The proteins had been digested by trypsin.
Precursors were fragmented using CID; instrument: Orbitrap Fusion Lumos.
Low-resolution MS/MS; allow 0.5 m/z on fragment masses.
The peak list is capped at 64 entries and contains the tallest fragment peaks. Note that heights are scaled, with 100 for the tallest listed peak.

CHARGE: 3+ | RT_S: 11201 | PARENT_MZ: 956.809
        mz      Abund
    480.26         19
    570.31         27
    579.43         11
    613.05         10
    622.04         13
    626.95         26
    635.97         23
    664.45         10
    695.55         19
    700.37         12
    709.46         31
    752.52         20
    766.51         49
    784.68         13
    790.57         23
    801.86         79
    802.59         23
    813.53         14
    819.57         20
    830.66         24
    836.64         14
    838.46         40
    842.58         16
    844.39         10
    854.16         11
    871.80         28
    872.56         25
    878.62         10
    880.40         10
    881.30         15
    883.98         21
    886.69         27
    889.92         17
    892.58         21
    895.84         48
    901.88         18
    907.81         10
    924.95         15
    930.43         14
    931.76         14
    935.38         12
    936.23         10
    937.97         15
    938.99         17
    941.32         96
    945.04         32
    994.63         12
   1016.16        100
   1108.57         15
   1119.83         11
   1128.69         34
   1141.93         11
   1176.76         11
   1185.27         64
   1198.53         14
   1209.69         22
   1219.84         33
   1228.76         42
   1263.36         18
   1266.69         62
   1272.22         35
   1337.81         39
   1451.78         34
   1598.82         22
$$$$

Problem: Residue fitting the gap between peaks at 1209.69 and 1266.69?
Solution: They sit 57.00 apart, and that matches glycine (G) (residue mass 57.02).

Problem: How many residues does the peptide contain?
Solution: Its length is 23 residues.

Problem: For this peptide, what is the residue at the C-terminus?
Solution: Phenylalanine [F].

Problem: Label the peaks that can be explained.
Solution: 838.46 y7 | 994.63 y8 | 1108.57 y9 | 1209.69 y10 | 1266.69 y11 | 1337.81 y12 | 1451.78 y13 | 1598.82 y14 | 664.45 b3 | 480.26 b6++ | 579.43 b8++ | 635.97 b9++ | 709.46 b10++ | 766.51 b11++ | 801.86 b12++ | 830.66 b13++ | 881.30 b14++ | 937.97 b15++ | 1016.16 b16++ | 1128.69 b18++ | 1185.27 b19++ | 1228.76 b20++ | 1272.22 b21++ | 1119.83 b18-H2O++ | 1219.84 b20-H2O++ | 1263.36 b21-H2O++

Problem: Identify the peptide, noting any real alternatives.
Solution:
1) (+229.16)-WFTHASPTLFNAGTNRPQLSSC(+57.02)F	99%

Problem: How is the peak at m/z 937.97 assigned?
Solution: Peak at m/z 937.97, assigned b15++: the first 15 residues (WFTHASPTLFNAGTN), charge 2+.

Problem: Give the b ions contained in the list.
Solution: b3, b6, b8, b9, b10, b11, b12, b13, b14, b15, b16, b18, b19, b20 and b21.

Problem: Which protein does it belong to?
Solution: Ribonucleoside-diphosphate reductase large subunit (RRM1, P23921), residues 197 to 219.

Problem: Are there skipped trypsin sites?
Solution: It has none.